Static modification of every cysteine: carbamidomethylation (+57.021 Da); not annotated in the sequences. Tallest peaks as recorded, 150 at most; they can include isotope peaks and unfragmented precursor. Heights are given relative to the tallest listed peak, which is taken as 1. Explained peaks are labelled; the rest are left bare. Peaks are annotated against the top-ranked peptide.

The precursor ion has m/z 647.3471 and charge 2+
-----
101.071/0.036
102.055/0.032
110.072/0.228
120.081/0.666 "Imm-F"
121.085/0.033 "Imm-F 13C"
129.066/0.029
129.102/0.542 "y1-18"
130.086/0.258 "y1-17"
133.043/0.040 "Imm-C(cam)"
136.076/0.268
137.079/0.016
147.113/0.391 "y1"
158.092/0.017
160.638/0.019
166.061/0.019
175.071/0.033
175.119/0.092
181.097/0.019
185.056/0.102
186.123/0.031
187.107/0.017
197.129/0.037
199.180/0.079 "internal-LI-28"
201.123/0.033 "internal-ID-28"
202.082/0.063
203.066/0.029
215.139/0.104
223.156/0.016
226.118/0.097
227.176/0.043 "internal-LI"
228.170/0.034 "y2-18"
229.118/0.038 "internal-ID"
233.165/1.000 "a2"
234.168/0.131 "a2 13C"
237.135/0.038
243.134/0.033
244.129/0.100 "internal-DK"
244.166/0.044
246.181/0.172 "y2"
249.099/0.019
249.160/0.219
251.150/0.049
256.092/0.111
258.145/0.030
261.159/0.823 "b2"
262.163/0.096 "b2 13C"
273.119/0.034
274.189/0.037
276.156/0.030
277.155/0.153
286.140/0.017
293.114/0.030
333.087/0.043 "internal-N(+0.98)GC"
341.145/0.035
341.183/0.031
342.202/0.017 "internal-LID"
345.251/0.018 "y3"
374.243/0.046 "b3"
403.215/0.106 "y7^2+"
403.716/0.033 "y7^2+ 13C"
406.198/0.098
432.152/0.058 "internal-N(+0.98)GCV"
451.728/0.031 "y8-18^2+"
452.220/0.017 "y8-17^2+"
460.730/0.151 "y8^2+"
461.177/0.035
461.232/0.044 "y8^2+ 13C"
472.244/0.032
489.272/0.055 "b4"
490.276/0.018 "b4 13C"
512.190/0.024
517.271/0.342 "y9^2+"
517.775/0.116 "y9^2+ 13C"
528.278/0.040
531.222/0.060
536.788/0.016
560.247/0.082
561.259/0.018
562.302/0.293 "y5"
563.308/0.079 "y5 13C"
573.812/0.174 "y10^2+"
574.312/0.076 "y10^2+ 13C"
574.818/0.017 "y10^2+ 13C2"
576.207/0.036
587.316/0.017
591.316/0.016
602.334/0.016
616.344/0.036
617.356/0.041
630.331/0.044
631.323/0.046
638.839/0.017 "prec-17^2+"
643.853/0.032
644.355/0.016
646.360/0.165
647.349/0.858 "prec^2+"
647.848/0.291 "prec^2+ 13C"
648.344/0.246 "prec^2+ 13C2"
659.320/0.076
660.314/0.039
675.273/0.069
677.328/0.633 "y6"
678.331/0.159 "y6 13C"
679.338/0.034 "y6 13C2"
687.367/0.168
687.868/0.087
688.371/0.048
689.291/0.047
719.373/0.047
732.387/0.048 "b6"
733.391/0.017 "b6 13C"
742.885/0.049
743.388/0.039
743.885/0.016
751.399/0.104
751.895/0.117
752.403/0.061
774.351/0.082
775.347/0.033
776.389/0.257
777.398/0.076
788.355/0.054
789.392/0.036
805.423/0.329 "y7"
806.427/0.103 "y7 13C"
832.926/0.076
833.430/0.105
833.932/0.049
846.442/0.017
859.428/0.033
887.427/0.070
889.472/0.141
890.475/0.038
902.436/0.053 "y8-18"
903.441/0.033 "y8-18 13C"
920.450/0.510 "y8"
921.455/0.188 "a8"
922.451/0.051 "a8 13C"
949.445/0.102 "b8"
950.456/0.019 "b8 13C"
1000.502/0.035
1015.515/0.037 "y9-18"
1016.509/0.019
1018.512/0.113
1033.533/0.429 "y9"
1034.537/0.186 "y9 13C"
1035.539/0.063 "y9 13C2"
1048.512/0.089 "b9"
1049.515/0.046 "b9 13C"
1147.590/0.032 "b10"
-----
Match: FLIDKN(+0.98)GCVVK - 0.99
Mods: deamidation on N6 | Elemental formula: C58H96N14O17S | Bond coverage: 9 of 10 | From protein: Phospholipid hydroperoxide glutathione peroxidase GPX4 (GPX4, P36969) | Location: 168-178 | Organism: Homo sapiens | Precursor neutral mass: 1292.680 Da | Residues whose order the peaks leave open: G7-C8

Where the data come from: Sample species: Homo sapiens. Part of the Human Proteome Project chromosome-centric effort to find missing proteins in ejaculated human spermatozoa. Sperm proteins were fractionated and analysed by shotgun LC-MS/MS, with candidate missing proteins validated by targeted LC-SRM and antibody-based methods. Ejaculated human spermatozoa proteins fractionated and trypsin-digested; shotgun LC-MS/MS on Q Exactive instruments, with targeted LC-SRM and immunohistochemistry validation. Sample conditions: material: ejaculated spermatozoa. The proteins had been digested by trypsin. Fragmented using HCD.